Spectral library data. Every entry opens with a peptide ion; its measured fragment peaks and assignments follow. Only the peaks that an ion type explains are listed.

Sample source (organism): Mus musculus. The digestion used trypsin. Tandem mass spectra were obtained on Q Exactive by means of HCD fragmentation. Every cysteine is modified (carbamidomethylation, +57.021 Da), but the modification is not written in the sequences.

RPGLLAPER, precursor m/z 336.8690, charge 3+
70.065 30 immonium P
84.045 3 immonium E-H2O
86.097 100 immonium L/I
102.055 4 immonium E
112.087 3 immonium R-NH3
157.108 3 y1-H2O
157.133 4 internal LA-CO
158.092 4 y1-NH3
169.096 2 internal AP
175.118 41 y1
185.128 3 internal LA
199.107 4 internal PE-CO
201.110 26 y3^2+
227.102 4 internal PE
286.151 3 y2-H2O
287.134 2 y2-NH3
304.161 13 y2
311.182 15 b3
383.202 3 y3-H2O
384.186 8 y3-NH3
396.271 28 a4
401.213 61 y3
424.265 45 b4
472.251 22 y4
509.355 24 a5
537.350 32 b5
580.391 5 a6
585.333 3 y5
608.385 2 b6
Estimated confidence: very high